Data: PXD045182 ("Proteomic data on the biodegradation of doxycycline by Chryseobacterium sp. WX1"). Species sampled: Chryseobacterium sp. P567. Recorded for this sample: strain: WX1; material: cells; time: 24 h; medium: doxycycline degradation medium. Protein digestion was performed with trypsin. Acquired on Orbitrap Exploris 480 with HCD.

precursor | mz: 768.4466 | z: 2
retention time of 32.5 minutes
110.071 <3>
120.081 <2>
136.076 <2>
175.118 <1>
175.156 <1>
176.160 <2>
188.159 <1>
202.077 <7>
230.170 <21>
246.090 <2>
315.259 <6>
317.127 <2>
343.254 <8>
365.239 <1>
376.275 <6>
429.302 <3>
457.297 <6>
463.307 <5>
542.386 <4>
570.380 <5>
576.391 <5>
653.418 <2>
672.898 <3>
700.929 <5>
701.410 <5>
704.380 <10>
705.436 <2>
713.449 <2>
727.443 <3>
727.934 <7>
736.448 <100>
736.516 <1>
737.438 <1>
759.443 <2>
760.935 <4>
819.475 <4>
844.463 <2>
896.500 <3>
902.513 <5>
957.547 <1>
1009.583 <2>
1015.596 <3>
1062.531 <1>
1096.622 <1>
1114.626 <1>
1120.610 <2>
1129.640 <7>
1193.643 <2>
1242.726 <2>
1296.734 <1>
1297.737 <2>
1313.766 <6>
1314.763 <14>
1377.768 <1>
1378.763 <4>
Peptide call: (+229.16)-INLM(+15.99)NELSK(+229.16), 99%
Formula: C61[13C]8H120N14[15N]2O20S
Intensity explained: 66%
Bonds covered: 8 of 8
Measured neutral mass: 1534.879 Da
Order not fixed by the main ion series: none
Annotation: whole tag at 230.170; a1 at 315.259; b1 at 343.254; y1 at 376.275; a2 at 429.302; b2 at 457.297; y2 at 463.307; a3 at 542.386; b3 at 570.380; y3 at 576.391; b4-CH4SO at 653.418; y4 at 705.436; parent-CH4SO++ at 736.448; parent-H2O++ at 759.443; y5 at 819.475; b6-CH4SO at 896.500; y6-CH4SO at 902.513; b7-CH4SO at 1009.583; y7-CH4SO at 1015.596; b8-CH4SO at 1096.622; y8-CH4SO at 1129.640; y8 at 1193.643